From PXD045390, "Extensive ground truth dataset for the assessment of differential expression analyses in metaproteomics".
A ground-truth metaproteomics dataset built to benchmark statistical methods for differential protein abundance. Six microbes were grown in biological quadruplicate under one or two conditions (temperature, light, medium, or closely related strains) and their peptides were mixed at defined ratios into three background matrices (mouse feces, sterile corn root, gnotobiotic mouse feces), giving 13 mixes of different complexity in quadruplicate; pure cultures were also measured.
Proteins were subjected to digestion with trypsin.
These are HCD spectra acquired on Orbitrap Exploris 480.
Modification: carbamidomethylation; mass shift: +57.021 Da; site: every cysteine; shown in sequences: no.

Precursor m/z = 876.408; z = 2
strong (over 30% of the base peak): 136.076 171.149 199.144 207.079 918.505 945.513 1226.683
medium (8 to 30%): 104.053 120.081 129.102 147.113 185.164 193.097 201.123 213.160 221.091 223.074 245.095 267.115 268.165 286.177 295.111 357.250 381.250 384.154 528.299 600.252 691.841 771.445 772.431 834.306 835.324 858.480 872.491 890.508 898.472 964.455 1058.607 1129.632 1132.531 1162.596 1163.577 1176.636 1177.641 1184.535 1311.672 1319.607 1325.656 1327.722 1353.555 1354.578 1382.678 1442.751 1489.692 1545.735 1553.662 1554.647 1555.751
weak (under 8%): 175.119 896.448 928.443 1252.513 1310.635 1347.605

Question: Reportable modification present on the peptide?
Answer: Yes, specifically oxidation on M10.

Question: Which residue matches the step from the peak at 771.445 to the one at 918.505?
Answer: The gap equals 147.060 and corresponds to phenylalanine (F), which has a residue mass of 147.068.

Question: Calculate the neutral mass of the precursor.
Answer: 1750.801 Da, calculated as (m/z − 1.00728) × 2.

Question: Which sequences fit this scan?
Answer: VVSLTDRFPM(+15.99)YGYMG
Probability correct: 0.99
Other possibilities: none found

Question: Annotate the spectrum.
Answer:
imm Y 136.076
a2 171.149
b2 199.144
y2 207.079
b8 918.505
imm M 104.053
imm F 120.081
b12 1382.678
y13 1553.662
b13 1545.735
b7 771.445
b10 1162.596
b3 286.177
b12^2 691.841
y11 1353.555
y7 834.306
b3-18 268.165
a8 890.508
int YG 221.091
int YM-28 267.115
int SL 201.123
int YG-28 193.097
b11 1325.656
int YGY 384.154
b4-18 381.250
int YM 295.111
int PM(+15.99) 245.095
y10 1252.513

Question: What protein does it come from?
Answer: Serine hydroxymethyltransferase (glyA, Q1MIU5, Rhizobium johnstonii), residues 418 to 432; the same sequence is also encoded elsewhere (other genes: 1).

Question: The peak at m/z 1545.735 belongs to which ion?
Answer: The peak at m/z 1545.735 comes from b13, that is, the first 13 residues (VVSLTDRFPMYGY), charge 1+.

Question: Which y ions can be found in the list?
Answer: y2, y7, y10, y11 and y13.